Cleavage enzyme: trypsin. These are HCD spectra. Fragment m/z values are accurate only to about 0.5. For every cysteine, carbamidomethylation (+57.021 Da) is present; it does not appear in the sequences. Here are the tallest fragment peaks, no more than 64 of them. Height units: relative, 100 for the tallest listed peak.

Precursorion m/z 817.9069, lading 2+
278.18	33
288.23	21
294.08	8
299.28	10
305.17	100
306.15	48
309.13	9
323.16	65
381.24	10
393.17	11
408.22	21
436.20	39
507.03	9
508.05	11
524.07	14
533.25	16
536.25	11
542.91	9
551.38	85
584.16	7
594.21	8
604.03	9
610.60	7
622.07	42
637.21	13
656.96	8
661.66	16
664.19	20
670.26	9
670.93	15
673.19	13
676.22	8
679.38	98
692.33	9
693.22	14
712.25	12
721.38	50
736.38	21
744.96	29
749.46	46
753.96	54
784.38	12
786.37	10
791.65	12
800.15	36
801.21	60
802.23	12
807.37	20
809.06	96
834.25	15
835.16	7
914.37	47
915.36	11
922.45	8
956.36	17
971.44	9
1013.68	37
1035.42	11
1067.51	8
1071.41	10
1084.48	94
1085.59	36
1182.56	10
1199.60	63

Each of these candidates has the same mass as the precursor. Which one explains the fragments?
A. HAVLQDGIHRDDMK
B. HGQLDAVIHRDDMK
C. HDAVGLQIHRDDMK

Answer B: HGQLDAVIHRDDMK.

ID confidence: almost certain, 99%
Labelled peaks: 278.18 = y2; 305.17 = b3-H2O; 323.16 = b3; 393.17 = y3; 408.22 = a4; 436.20 = b4; 508.05 = y4; 533.25 = b5-H2O; 542.91 = y9(2+); 551.38 = b5; 594.21 = a6; 622.07 = b6 or b11(2+); 656.96 = y11(2+); 664.19 = y5; 679.38 = b12(2+); 721.38 = b7; 744.96 = b13(2+); 749.46 = y13(2+); 784.38 = y6-NH3; 801.21 = y6; 802.23 = y6 M+1; 809.06 = parent-H2O(2+); 834.25 = b8; 835.16 = b8 M+1; 914.37 = y7; 915.36 = y7 M+1; 971.44 = b9; 1013.68 = y8; 1067.51 = y9-NH3; 1084.48 = y9; 1085.59 = y9 M+1; 1182.56 = y10-NH3; 1199.60 = y10